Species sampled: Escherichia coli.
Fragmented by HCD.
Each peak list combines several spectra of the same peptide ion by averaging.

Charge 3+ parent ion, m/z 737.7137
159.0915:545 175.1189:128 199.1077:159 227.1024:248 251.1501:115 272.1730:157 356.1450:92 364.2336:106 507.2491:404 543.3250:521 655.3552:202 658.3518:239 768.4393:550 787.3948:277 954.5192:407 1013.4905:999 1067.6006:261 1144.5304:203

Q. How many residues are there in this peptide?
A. 18 residues in total.

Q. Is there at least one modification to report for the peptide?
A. Yes, it is modified: deamidation on N13.

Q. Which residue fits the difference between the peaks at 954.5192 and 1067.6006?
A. The peaks are 113.0814 apart, matching leucine or isoleucine (L/I) with residue mass 113.0841.

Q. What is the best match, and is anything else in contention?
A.
1) LHLYQIWIMPEEN[Deamidated]GITPR	very strong, 99%

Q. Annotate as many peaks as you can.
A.
m/z 159.0915: imm(W)
m/z 175.1189: y(1)
m/z 199.1077: int(TP)
m/z 227.1024: int(PE)
m/z 251.1501: b(2)
m/z 272.1730: y(2)
m/z 356.1450: int(PEE)
m/z 364.2336: b(3)
m/z 507.2491: y(9)^2
m/z 543.3250: y(5)
m/z 655.3552: b(5)
m/z 658.3518: y(6)
m/z 768.4393: b(6)
m/z 787.3948: y(7)
m/z 954.5192: b(7)
m/z 1013.4905: y(9)
m/z 1067.6006: b(8)
m/z 1144.5304: y(10)

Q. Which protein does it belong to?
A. Quercetin 2,3-dioxygenase (yhhW, P46852), residues 112 to 129.

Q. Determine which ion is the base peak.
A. m/z 1013.4905 is y(9): the last 9 residues (PEENGITPR), charge 1+.

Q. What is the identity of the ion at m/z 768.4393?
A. m/z 768.4393 is identified as b(6), representing the first 6 residues (LHLYQI), charge 1+.

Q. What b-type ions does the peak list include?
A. b2, b3, b5, b6, b7 and b8.